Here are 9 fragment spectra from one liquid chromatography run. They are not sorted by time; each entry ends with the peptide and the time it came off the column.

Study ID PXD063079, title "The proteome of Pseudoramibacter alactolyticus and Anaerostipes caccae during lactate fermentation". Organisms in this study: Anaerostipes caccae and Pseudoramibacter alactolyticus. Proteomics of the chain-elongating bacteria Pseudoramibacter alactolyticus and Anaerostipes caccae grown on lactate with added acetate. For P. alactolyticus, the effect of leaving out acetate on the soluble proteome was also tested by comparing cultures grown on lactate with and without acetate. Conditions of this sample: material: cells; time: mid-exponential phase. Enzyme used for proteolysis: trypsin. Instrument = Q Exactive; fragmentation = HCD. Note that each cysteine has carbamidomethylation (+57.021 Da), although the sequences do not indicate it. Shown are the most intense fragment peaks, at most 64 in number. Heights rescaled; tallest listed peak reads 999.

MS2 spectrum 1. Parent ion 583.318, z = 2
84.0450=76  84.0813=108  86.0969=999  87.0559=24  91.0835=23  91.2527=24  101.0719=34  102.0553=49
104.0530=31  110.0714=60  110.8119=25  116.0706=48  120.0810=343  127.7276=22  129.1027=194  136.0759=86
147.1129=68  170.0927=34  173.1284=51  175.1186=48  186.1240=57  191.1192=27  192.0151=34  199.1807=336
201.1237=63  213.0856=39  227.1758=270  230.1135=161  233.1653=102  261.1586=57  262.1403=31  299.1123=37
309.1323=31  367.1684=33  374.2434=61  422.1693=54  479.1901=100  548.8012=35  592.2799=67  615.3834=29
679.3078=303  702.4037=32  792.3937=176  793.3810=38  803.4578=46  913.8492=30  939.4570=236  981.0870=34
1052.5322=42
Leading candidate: ILFISLGCDK
Probability correct: 99%
Fragment ions:
147.1129,y1
262.1403,y2
422.1693,y3
479.1901,y4
592.2799,y5
679.3078,y6
792.3937,y7
939.4570,y8
1052.5322,y9
227.1758,b2
374.2434,b3
129.1027,y1-H2O
199.1807,a2
173.1284,int. IS-CO
201.1237,int. IS
233.1653,int. LF-CO
261.1586,int. LF
84.0813,imm(K-NH3)
86.0969,imm(L/I)
120.0810,imm(F)
Retention time: 45.4 min

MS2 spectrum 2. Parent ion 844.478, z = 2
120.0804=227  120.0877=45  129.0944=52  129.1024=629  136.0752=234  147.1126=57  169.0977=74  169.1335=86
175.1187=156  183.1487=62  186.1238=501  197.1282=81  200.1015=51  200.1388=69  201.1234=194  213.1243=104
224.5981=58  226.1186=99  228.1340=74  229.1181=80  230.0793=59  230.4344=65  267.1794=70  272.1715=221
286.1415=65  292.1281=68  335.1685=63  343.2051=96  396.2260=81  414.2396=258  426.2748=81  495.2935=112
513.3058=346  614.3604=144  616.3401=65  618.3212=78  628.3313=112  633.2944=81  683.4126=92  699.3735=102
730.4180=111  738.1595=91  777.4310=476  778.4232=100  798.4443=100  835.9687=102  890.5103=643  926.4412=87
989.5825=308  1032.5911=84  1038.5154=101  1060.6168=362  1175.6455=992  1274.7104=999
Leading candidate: DLGKVDAVIYSLAAPR
Probability correct: 99%
Fragment ions:
175.1187,y1
272.1715,y2
343.2051,y3
614.3604,y6
777.4310,y7
890.5103,y8
989.5825,y9
495.2935,y9^2
1060.6168,y10
1175.6455,y11
730.4180,y14^2
229.1181,b2
286.1415,b3
414.2396,b4
513.3058,b5
628.3313,b6
699.3735,b7
798.4443,b8
1274.7104,b12
396.2260,b4-H2O
201.1234,a2
835.9687,prec-NH3^2
169.0977,int. AP
186.1238,int. GK
136.0752,imm(Y)
Retention time: 53.8 min

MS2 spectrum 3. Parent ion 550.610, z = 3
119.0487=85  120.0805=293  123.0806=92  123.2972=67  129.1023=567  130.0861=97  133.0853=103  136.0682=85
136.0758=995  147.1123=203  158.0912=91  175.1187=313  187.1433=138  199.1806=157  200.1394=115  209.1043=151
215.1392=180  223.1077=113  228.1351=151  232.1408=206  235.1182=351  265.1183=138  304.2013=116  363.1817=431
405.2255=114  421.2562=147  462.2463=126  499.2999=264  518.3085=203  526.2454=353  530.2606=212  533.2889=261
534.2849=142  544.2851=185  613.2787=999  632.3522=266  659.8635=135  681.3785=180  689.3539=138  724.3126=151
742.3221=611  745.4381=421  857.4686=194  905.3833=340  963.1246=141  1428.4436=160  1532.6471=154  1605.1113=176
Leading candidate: INPHAVLYESYMGR
Probability correct: 99%
Fragment ions:
175.1187,y1
232.1408,y2
363.1817,y3
526.2454,y4
613.2787,y5
742.3221,y6
905.3833,y7
228.1351,b2
462.2463,b4
533.2889,b5
632.3522,b6
745.4381,b7
158.0912,y1-NH3
724.3126,y6-H2O
200.1394,a2
209.1043,int. HA
235.1182,int. PH
405.2255,int. PHAV
421.2562,int. HAVL
518.3085,int. PHAVL
681.3785,int. PHAVLY
136.0758,imm(Y)
Retention time: 33.8 min

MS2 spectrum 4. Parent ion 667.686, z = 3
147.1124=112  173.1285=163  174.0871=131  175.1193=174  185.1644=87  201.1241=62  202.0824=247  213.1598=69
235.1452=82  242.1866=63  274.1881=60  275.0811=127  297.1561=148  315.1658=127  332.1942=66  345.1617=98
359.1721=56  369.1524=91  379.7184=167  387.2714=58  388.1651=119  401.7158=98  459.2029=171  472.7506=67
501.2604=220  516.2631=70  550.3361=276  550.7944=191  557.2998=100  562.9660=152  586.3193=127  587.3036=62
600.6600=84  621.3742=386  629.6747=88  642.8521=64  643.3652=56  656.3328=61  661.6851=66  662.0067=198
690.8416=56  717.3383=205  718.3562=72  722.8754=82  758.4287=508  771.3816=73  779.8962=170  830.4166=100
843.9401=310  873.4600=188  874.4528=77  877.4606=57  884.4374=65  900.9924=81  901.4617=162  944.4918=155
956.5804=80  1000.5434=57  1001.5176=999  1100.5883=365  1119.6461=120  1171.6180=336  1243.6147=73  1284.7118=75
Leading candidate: NSLKNCLAVGADHAYLVR
Probability correct: 99%
Fragment ions:
175.1193,y1
274.1881,y2
387.2714,y3
550.3361,y4
621.3742,y5
758.4287,y6
379.7184,y6^2
873.4600,y7
944.4918,y8
472.7506,y8^2
1001.5176,y9
501.2604,y9^2
1100.5883,y10
550.7944,y10^2
1171.6180,y11
586.3193,y11^2
1284.7118,y12
642.8521,y12^2
722.8754,y13^2
779.8962,y14^2
843.9401,y15^2
562.9660,y15^3
600.6600,y16^3
202.0824,b2
315.1658,b3
557.2998,b5
717.3383,b6
359.1721,b6^2
830.4166,b7
901.4617,b8
1000.5434,b9
1243.6147,b12
690.8416,b13^2
771.3816,y14-NH3^2
297.1561,b3-H2O
884.4374,b8-NH3
174.0871,a2
661.6851,prec-H2O^3
662.0067,prec-NH3^3
173.1285,int. SL-CO
185.1644,int. LV-CO
201.1241,int. SL
213.1598,int. LV
242.1866,int. LK
275.0811,int. NC
345.1617,int. CLA
388.1651,int. NCL
459.2029,int. NCLA
516.2631,int. LKNC
Retention time: 30.7 min

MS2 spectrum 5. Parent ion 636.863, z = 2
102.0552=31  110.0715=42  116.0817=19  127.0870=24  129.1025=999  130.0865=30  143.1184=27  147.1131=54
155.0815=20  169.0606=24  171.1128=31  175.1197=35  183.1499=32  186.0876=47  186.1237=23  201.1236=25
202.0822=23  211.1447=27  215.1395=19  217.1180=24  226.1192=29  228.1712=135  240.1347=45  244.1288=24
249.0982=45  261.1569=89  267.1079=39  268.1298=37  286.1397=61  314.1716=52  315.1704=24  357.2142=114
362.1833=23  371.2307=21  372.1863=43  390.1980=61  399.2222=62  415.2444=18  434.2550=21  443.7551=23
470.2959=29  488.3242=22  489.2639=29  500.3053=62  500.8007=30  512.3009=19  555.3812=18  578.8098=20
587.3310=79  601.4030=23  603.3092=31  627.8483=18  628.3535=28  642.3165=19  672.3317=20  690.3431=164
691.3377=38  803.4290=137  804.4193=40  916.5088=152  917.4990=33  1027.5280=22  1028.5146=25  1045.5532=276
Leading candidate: VKEIISNVENK
Probability correct: 99%
Fragment ions:
147.1131,y1
261.1569,y2
390.1980,y3
489.2639,y4
603.3092,y5
690.3431,y6
803.4290,y7
916.5088,y8
1045.5532,y9
587.3310,y10^2
228.1712,b2
357.2142,b3
470.2959,b4
129.1025,y1-H2O
130.0865,y1-NH3
244.1288,y2-NH3
372.1863,y3-H2O
672.3317,y6-H2O
1027.5280,y9-H2O
1028.5146,y9-NH3
578.8098,y10-NH3^2
211.1447,b2-NH3
627.8483,prec-H2O^2
628.3535,prec-NH3^2
201.1236,int. IS
202.0822,int. SN
371.2307,int. KEI
102.0552,imm(E)
Retention time: 17.7 min

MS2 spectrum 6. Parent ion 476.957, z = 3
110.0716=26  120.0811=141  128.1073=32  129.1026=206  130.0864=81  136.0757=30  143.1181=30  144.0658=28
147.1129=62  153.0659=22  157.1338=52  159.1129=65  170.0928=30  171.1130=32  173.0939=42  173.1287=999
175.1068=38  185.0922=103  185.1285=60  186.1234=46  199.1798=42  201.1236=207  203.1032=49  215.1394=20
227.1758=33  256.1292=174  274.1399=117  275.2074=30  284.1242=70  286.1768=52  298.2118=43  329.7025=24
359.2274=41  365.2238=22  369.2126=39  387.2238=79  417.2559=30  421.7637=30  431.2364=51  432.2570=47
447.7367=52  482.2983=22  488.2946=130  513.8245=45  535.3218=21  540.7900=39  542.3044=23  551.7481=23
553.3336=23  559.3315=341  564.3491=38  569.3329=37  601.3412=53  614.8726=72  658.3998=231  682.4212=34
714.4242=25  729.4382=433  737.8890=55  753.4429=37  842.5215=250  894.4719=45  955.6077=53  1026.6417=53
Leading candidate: SLTTALLAVAANRK
Probability correct: 99%
Fragment ions:
147.1129,y1
417.2559,y3
488.2946,y4
559.3315,y5
658.3998,y6
329.7025,y6^2
729.4382,y7
365.2238,y7^2
842.5215,y8
421.7637,y8^2
955.6077,y9
1026.6417,y10
513.8245,y10^2
564.3491,y11^2
614.8726,y12^2
201.1236,b2
129.1026,y1-H2O
130.0864,y1-NH3
542.3044,y5-NH3
569.3329,b6-H2O
173.1287,a2
143.1181,int. AV-CO
157.1338,int. AL-CO
171.1130,int. AV
173.0939,int. TA
175.1068,int. TT-CO
185.0922,int. TT-H2O
185.1285,int. AL
199.1798,int. LL-CO
203.1032,int. TT
215.1394,int. LT
227.1758,int. LL
256.1292,int. TTA-H2O
274.1399,int. TTA
286.1768,int. TAL
298.2118,int. ALL
387.2238,int. LTTA
Retention time: 44.9 min

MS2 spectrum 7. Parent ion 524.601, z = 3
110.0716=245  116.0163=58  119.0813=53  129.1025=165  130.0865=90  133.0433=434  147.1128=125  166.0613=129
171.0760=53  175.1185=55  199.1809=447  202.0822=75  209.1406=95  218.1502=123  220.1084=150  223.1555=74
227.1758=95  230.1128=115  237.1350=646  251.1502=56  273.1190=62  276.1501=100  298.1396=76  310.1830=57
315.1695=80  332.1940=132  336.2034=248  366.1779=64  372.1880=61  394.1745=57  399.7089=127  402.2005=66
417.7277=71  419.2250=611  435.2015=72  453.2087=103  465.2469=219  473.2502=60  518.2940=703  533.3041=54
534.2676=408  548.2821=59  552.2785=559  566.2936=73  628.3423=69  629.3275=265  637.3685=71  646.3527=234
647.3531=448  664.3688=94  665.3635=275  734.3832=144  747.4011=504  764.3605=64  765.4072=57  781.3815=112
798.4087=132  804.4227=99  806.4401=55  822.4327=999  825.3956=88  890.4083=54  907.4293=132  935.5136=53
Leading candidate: VHVESICTQVSNAK
Probability correct: 99%
Fragment ions:
147.1128,y1
218.1502,y2
332.1940,y3
419.2250,y4
518.2940,y5
646.3527,y6
747.4011,y7
907.4293,y8
237.1350,b2
336.2034,b3
465.2469,b4
552.2785,b5
665.3635,b6
825.3956,b7
129.1025,y1-H2O
130.0865,y1-NH3
315.1695,y3-NH3
402.2005,y4-NH3
628.3423,y6-H2O
629.3275,y6-NH3
890.4083,y8-NH3
534.2676,b5-H2O
647.3531,b6-H2O
209.1406,a2
637.3685,a6
202.0822,int. SN
230.1128,int. TQ
273.1190,int. SNA
366.1779,int. HVE
372.1880,int. VSNA
453.2087,int. HVES
110.0716,imm(H)
133.0433,imm(C(cam))
Retention time: 19.1 min

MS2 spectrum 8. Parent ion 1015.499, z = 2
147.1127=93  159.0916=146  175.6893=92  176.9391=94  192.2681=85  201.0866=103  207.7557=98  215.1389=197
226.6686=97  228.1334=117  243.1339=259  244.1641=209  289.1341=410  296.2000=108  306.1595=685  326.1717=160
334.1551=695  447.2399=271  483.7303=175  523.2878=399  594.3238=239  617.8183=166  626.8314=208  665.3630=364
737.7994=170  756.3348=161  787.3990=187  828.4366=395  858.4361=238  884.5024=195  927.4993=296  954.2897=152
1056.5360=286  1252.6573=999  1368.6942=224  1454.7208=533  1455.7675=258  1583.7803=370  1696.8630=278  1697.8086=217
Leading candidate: WFLESDPVEVYAAGATFK
Probability correct: 99%
Fragment ions:
147.1127,y1
523.2878,y5
594.3238,y6
665.3630,y7
828.4366,y8
927.4993,y9
1056.5360,y10
1252.6573,y12
626.8314,y12^2
1454.7208,y14
1583.7803,y15
1696.8630,y16
334.1551,b2
447.2399,b3
306.1595,a2
215.1389,int. LE-CO
243.1339,int. LE
326.1717,int. PVE
159.0916,imm(W)
Retention time: 59.0 min

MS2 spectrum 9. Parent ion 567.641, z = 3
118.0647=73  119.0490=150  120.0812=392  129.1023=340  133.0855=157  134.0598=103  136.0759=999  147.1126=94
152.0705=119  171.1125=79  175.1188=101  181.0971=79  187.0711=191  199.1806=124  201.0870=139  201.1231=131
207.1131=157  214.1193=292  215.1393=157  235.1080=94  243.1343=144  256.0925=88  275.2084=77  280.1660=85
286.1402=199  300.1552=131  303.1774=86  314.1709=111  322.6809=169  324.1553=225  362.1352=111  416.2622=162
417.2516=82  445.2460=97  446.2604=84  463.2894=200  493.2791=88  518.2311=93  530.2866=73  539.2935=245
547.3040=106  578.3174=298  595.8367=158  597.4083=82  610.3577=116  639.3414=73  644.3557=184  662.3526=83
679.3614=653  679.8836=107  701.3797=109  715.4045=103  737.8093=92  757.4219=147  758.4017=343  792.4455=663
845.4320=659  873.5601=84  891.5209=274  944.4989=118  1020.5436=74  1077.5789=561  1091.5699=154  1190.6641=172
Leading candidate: VNVPTVFVSGGPMLAGR
Probability correct: 90%
Fragment ions:
175.1188,y1
303.1774,y3
416.2622,y4
547.3040,y5
644.3557,y6
322.6809,y6^2
701.3797,y7
758.4017,y8
845.4320,y9
944.4989,y10
1091.5699,y11
214.1193,b2
610.3577,b6
757.4219,b7
314.1709,y6-NH3^2
493.2791,b5-H2O
445.2460,int. PTVF
120.0812,imm(F)
Retention time: 48.7 min